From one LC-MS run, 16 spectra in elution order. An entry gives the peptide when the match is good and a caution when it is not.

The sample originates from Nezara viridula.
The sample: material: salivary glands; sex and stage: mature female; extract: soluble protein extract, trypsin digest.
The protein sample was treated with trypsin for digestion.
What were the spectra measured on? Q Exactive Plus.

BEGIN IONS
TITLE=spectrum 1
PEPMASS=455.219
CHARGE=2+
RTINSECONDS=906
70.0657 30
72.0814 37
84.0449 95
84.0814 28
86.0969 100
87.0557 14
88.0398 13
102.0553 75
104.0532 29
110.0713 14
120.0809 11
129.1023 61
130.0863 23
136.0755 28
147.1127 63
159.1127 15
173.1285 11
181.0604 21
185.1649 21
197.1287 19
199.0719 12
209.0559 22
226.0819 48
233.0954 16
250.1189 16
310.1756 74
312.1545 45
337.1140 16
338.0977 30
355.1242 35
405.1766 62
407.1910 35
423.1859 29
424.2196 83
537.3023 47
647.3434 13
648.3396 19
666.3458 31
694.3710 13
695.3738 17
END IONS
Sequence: ENELNYK [98%]
Explained intensity: 63%
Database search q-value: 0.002
Species: Nezara viridula
Residues whose order the peaks leave open: E1-N2
Marked peaks: 84.04 is Imm-E-H2O; 84.08 is Imm-K-NH3; 86.10 is Imm-L/I; 87.06 is Imm-N; 102.06 is a1; 129.10 is y1-H2O; 130.09 is y1-NH3; 136.08 is Imm-Y; 147.11 is y1; 226.08 is b2-H2O; 310.18 is y2; 355.12 is b3-H2O; 407.19 is y3-NH3; 424.22 is y3; 537.30 is y4; 648.34 is y5-H2O; 666.35 is y5

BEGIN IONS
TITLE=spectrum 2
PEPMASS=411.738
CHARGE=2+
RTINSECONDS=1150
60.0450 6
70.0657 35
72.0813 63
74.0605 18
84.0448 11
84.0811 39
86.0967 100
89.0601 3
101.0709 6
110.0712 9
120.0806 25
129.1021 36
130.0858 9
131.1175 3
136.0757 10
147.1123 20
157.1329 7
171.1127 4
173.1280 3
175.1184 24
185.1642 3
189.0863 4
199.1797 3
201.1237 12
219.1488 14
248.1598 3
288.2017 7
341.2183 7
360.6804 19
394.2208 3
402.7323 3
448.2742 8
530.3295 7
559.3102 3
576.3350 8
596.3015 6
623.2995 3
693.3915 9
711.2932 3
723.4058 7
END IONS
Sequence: VFQSLTK [90%]
Explained intensity: 70%
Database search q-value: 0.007
Species: Nezara viridula
Residues whose order the peaks leave open: S4-L5
Marked peaks: 60.05 is Imm-S; 72.08 is Imm-V; 74.06 is Imm-T; 84.04 is Imm-Q-NH3; 84.08 is Imm-K-NH3; 86.10 is Imm-L/I; 101.07 is Imm-Q; 120.08 is Imm-F; 129.10 is y1-H2O; 130.09 is y1-NH3; 147.11 is y1; 173.13 is internal-SL-CO; 201.12 is internal-SL; 219.15 is a2; 248.16 is y2; 402.73 is precursor-H2O++; 448.27 is y4; 559.31 is y5-NH3; 576.34 is y5; 723.41 is y6

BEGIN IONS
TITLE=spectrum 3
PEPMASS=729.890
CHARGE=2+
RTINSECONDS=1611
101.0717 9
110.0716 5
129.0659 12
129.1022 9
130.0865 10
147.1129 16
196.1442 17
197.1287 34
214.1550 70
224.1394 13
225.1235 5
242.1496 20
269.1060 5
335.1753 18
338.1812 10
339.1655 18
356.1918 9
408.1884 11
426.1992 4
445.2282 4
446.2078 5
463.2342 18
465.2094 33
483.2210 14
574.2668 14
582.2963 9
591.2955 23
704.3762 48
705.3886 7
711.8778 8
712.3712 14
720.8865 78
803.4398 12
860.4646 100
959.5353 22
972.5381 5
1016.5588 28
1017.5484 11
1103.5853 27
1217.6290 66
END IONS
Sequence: not identified

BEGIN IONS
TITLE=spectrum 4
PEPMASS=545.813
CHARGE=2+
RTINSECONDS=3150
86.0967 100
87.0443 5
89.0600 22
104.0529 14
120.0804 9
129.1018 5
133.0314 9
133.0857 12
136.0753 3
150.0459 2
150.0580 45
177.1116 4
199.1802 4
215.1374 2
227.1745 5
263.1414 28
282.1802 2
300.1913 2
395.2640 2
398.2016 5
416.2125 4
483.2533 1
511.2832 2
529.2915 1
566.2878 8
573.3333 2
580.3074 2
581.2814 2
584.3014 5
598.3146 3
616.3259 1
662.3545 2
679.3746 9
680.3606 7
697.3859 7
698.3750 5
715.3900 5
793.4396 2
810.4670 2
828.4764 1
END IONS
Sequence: unknown

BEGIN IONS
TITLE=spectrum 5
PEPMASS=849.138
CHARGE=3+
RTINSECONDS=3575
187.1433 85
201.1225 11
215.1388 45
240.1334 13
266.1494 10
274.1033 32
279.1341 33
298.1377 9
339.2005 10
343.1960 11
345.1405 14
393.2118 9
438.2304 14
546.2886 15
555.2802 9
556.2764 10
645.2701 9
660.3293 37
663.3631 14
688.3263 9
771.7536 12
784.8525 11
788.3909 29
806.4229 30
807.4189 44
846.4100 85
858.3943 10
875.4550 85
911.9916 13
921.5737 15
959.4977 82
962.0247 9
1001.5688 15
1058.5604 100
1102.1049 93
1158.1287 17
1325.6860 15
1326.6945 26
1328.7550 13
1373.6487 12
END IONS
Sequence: TIQPIAVAAILEHEAIPGLTSSGTR [60%]
Marked peaks: 187.14 is a2; 215.14 is b2; 339.20 is internal-IQP; 343.20 is b3; 438.23 is y9++; 875.46 is y9; 911.99 is y18++; 1102.10 is y22++; 1325.69 is y13
Another precursor seems to contribute: TDGAPIMATGSTVGNIVLWNLEER [z=3] - 274.10 is b3; 345.14 is b4; 546.29 is y4; 555.28 is b6; 660.33 is y5; 846.41 is y6; 858.39 is b9; 959.50 is y7; 1058.56 is y8

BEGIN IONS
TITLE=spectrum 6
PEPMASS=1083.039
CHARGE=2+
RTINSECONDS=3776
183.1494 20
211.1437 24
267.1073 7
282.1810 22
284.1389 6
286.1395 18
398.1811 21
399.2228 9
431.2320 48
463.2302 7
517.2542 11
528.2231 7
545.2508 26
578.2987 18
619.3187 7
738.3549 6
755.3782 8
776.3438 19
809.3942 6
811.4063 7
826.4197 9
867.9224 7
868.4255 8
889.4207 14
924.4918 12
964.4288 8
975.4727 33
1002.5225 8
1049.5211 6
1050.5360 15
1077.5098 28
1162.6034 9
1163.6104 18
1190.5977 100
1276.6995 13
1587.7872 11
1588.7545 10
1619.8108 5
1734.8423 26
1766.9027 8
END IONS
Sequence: no reliable match

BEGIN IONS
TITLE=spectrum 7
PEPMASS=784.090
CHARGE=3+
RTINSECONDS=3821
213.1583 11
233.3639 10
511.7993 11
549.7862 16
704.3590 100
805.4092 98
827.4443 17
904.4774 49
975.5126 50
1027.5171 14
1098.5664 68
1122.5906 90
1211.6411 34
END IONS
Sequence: unidentified

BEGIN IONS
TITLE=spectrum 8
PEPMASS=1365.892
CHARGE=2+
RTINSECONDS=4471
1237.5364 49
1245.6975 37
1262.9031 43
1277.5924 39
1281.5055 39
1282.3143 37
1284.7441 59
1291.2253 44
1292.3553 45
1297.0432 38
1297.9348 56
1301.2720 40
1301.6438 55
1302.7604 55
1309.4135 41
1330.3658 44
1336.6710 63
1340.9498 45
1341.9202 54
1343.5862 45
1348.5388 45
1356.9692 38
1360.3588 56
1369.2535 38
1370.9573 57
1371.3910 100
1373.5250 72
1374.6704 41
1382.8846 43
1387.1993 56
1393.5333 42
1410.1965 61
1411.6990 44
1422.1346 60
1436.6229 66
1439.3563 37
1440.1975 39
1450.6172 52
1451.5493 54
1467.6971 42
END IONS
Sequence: unassigned

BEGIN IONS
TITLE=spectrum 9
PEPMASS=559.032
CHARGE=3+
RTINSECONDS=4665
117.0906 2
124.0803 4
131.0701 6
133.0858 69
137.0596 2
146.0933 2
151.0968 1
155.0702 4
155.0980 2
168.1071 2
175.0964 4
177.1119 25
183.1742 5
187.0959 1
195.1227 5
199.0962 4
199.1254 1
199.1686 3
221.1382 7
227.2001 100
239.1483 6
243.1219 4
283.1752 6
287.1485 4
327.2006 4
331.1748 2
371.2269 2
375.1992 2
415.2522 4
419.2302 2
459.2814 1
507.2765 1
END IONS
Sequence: no reliable match

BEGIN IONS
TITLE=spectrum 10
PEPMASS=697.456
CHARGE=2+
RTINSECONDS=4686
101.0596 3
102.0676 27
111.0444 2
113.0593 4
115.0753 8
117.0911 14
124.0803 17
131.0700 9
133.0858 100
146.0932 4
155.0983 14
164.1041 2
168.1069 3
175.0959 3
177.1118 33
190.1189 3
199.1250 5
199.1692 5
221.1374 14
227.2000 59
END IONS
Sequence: unknown

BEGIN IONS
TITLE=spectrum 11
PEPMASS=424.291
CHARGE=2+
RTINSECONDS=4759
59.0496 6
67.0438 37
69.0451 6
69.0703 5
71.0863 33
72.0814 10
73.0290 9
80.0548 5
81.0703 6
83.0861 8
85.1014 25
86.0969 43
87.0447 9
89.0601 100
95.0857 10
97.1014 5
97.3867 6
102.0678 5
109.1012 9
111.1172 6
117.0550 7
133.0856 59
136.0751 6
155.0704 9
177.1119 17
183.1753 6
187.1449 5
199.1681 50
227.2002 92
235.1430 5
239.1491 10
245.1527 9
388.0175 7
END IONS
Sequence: unassigned

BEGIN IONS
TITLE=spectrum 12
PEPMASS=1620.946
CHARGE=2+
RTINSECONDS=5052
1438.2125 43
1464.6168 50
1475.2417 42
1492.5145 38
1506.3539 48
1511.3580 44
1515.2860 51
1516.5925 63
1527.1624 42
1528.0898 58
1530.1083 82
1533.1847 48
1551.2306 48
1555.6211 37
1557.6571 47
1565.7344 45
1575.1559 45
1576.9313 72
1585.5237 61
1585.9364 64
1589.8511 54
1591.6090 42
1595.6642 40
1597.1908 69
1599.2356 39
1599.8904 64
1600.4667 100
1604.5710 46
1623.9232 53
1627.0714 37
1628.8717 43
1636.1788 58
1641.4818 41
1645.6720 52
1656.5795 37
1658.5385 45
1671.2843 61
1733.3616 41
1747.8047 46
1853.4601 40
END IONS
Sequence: no confident match

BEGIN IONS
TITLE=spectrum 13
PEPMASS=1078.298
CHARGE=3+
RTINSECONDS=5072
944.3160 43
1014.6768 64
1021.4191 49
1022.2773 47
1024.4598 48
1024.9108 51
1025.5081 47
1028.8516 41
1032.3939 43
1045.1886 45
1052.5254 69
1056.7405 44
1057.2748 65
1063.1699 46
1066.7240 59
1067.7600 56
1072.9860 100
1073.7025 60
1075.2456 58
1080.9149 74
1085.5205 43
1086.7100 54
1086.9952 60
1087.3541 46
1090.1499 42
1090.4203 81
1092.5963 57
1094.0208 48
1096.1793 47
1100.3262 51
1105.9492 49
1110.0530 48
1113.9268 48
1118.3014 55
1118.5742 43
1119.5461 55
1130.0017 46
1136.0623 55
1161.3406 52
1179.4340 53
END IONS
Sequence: unidentified

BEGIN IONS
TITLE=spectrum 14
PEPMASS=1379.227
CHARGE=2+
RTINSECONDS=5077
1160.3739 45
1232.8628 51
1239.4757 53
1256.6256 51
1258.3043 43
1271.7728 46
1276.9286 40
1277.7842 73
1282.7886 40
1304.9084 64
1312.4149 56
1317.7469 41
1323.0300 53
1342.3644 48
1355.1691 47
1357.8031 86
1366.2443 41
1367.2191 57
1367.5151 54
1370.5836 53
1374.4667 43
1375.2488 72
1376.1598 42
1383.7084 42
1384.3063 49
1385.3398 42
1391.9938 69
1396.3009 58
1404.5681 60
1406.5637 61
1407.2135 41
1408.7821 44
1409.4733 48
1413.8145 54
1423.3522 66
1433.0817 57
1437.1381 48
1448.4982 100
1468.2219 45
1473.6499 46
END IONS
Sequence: no peptide assigned

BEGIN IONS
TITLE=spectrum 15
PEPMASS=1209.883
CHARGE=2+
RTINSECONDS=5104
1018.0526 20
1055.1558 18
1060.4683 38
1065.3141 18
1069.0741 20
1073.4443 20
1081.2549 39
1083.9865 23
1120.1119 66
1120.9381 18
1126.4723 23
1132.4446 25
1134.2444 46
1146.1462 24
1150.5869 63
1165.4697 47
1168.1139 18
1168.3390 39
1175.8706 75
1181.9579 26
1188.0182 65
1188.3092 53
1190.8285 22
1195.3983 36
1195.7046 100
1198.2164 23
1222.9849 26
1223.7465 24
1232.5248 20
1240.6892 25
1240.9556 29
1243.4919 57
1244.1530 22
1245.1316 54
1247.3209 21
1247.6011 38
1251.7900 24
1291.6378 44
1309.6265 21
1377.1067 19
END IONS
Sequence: none found

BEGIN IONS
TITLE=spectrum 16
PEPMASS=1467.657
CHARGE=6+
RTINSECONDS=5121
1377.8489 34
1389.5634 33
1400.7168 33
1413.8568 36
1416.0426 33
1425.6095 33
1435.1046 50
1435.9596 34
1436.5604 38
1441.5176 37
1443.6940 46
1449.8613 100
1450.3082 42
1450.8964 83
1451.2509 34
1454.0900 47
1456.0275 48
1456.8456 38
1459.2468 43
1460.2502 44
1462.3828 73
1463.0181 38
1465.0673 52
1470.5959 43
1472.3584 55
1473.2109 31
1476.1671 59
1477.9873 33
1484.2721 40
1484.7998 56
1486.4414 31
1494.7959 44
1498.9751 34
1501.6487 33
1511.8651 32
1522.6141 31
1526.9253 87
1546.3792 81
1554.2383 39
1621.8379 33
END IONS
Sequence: unknown